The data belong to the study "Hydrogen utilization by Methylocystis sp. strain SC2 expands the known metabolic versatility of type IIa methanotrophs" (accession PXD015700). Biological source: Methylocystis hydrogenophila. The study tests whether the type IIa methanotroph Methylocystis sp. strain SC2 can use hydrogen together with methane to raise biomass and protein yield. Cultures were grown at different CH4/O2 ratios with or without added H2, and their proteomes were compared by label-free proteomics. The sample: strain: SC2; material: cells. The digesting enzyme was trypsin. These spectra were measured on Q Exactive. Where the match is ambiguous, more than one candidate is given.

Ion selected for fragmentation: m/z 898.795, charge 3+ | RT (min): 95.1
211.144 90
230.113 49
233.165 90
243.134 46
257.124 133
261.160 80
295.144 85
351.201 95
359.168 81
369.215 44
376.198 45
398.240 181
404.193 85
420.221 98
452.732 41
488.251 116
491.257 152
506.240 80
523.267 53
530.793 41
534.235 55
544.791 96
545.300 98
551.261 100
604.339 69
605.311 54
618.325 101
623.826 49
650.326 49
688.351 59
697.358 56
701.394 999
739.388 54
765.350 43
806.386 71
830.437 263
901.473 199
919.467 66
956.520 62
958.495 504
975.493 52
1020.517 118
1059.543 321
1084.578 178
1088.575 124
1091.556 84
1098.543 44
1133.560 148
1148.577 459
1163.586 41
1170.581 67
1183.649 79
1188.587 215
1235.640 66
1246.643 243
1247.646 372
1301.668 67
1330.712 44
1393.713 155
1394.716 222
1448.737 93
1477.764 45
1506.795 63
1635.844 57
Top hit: GTPLLQEADHAIFLETGAEPIAGSTR, probability 0.99
Share of listed intensity explained: 62%; Bond coverage: 13 of 25
Assignments:
701.394	y7
958.495	y10
1247.646	b12 M+1
1059.543	y11
830.437	y8
1246.643	b12
1394.716	b13 M+1
1188.587	y12
901.473	y9
1393.713	b13
491.257	y5
1133.560	b11
420.221	y4
351.201	y7 2+
1448.737	y14
211.144	internal PL
233.165	internal IF-CO
261.160	internal IF
604.339	y6
1301.668	y13
1170.581	y12-H2O
1506.795	b14
688.351	b13-H2O 2+
1635.844	b15
697.358	b13 2+
623.826	b12 2+
230.113	internal TGA
243.134	internal LE
369.215	b4
1163.586	y22 2+